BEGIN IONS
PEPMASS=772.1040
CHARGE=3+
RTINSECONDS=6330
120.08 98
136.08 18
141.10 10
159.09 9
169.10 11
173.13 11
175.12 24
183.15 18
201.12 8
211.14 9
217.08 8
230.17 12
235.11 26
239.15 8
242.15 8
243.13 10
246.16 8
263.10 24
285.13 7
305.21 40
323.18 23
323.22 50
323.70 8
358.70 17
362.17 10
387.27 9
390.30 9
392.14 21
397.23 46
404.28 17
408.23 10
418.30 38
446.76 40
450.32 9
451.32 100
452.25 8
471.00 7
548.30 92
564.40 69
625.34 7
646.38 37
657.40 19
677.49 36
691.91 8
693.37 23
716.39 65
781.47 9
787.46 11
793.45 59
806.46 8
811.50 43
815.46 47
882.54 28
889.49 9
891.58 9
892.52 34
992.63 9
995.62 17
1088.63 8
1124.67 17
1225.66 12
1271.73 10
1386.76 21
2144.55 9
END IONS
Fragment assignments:
  175.12 y(1) +R
  387.27 y(3) +LV
  811.50 y(7)
  882.54 y(8) +A
  995.62 y(9) +L
  1124.67 y(10) +E
  1271.73 y(11) +F
  1386.76 y(12) +D
  548.30 b(2) +(tmtpro)-EN
  716.39 b(4) +PA
  815.46 b(5) +V
  787.46 a(5)
  392.14 int DFE
  120.08 immonium F
  305.21 whole tag
Hits:
1) (tmtpro)-ENPAVIDFELAPIVDLVR (high, 99%)
Mass error: -0.1 ppm
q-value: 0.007
Protein: Complement component C6 (C6, P13671)
Position in protein: 478-495
Neutral mass: 2313.290 Da

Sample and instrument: The origin of the sample is Homo sapiens. Enzyme: trypsin. Instrument and fragmentation method: Orbitrap Exploris 480, HCD.